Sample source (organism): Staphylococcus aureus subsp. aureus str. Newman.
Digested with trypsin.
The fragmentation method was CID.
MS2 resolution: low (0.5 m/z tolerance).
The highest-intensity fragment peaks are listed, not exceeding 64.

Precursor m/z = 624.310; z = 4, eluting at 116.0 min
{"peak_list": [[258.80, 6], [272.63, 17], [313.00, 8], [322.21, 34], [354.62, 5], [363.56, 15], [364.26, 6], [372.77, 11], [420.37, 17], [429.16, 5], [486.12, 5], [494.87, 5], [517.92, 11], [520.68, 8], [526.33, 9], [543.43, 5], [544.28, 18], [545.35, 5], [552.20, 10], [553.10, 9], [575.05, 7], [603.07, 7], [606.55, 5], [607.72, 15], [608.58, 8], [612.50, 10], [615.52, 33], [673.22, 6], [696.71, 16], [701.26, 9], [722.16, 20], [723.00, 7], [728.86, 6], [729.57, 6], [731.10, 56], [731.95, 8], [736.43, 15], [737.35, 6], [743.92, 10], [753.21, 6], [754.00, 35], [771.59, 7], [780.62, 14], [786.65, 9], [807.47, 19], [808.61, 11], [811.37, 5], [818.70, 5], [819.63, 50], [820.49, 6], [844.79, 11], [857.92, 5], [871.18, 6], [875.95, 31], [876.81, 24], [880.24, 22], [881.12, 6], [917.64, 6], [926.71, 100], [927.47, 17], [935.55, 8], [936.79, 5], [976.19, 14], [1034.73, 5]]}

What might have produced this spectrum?
HTAPHVTLMDEIDVQALWDHR(+10)
Confidence: 0.99

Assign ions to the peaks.
y15(2+): 926.71
b13(2+): 731.10
y13(2+): 819.63
y12(2+): 754.00
y2: 322.21
y14(2+): 875.95
b16(2+): 880.24
b13-H2O(2+): 722.16
y6: 807.47
b5: 544.28
b5(2+): 272.63
y11(2+) or y17(3+): 696.71
y5: 736.43
b14(2+): 780.62
y16(2+): 976.19
b7(2+): 372.77
b15(2+): 844.79
y6 13C: 808.61
y8(2+): 517.92
b10(2+): 552.20
y20(3+): 786.65
b5-H2O: 526.33
y7: 935.55
y5 13C: 737.35
b9(2+): 494.87
y8: 1034.73
b5 13C: 545.35